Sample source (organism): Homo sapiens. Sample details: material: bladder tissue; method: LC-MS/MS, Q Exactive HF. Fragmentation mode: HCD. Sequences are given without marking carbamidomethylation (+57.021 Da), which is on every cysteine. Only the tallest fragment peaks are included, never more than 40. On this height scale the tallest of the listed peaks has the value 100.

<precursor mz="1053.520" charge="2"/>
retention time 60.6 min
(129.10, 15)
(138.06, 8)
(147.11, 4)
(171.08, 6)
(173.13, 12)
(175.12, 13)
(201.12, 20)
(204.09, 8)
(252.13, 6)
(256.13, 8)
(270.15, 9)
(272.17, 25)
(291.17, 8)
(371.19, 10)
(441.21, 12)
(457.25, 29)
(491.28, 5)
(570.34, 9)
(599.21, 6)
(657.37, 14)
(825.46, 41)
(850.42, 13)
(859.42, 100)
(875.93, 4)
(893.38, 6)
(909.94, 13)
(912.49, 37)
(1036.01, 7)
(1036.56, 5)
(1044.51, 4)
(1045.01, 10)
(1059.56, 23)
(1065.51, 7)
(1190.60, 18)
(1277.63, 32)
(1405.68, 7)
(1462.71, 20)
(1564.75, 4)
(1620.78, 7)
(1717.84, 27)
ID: VTSTPGTGQSMFSPASIGQPR [near certain]
Calculated mass: 2105.0212 Da; Residues whose order the peaks leave open: V1-T2, G6-T7, P14-A15, G18-Q19
Peak labels:
(129.10, 15) "none"
(138.06, 8) "none"
(147.11, 4) "none"
(171.08, 6) "none"
(173.13, 12) "a2"
(175.12, 13) "y1"
(201.12, 20) "b2"
(204.09, 8) "none"
(252.13, 6) "none"
(256.13, 8) "TPG internal"
(270.15, 9) "b3-H2O"
(272.17, 25) "y2"
(291.17, 8) "none"
(371.19, 10) "b4-H2O"
(441.21, 12) "PGTGQ internal"
(457.25, 29) "y4"
(491.28, 5) "none"
(570.34, 9) "y5"
(599.21, 6) "none"
(657.37, 14) "y6"
(825.46, 41) "y8"
(850.42, 13) "y17-H2O 2+"
(859.42, 100) "y17 2+"
(875.93, 4) "none"
(893.38, 6) "none"
(909.94, 13) "y18 2+"
(912.49, 37) "y9"
(1036.01, 7) "none"
(1036.56, 5) "none"
(1044.51, 4) "prec-H2O 2+"
(1045.01, 10) "prec-NH3 2+"
(1059.56, 23) "y10"
(1065.51, 7) "none"
(1190.60, 18) "y11"
(1277.63, 32) "y12"
(1405.68, 7) "y13"
(1462.71, 20) "y14"
(1564.75, 4) "none"
(1620.78, 7) "y16"
(1717.84, 27) "y17"